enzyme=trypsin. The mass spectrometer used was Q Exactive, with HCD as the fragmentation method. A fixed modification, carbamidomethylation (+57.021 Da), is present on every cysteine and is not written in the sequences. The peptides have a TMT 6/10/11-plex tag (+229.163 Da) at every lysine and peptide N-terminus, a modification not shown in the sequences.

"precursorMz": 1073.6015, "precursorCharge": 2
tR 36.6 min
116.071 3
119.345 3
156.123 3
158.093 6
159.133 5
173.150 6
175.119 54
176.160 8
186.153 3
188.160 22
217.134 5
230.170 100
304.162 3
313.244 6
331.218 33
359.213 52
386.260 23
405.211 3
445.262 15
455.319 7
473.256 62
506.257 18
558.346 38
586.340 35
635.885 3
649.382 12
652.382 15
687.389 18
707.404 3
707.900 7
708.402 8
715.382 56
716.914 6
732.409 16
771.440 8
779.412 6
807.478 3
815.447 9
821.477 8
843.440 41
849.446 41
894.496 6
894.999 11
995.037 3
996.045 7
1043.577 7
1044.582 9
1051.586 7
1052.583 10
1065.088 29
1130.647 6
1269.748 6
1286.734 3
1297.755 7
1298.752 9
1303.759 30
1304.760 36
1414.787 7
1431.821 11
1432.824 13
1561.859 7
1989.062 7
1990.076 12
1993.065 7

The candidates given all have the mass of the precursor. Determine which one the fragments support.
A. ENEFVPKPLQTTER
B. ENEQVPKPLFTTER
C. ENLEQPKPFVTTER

It's C: ENLEQPKPFVTTER.

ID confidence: firm, 99%
Identified fragments: cleaved tag (230.170); b2+ (473.256); b4+ (715.382); y1+ (175.119); b1+ (359.213); b5+ (843.440); y7+ (849.446); a3+ (558.346); y9+ isotope (1304.760); b3+ (586.340); a1+ (331.218); y9+ (1303.759); precursor-NH3++ (1065.088); a4+ (687.389); y4+ (506.257); y9++ (652.382); a2+ (445.262); y10+ isotope (1432.824); b7++ (649.382); y10+ (1431.821); y13++ isotope (894.999); a5+ (815.447); b7+ isotope (1298.752); b9++ (771.440); y10-NH3++ isotope (708.402); y10-NH3+ (1414.787); b7+ (1297.755); y10-NH3++ (707.900); internal PK (455.319); y1-NH3+ (158.093); y13++ (894.496); y3+ (405.211); y9-NH3+ (1286.734); y10-H2O++ (707.404); y2+ (304.162)